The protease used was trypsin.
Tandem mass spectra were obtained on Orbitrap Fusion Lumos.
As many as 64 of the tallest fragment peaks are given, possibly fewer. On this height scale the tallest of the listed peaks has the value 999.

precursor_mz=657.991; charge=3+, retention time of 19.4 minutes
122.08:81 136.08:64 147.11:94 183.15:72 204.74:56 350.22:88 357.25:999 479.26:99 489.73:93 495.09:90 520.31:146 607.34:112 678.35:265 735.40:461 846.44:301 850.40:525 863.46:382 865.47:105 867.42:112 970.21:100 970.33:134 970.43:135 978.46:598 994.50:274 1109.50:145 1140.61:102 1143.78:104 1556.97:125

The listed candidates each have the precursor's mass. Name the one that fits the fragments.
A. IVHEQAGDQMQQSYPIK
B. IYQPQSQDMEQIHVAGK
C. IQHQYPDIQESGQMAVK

The answer is A.

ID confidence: 99%
Matched peaks:
136.08	Imm-Y
147.11	y1
350.22	b3
357.25	y3
479.26	b4
489.73	b9^2+
520.31	y4
607.34	y5
678.35	b6
735.40	y6
846.44	y7-NH3
850.40	b8
863.46	y7
978.46	b9
994.50	y8
1109.50	b10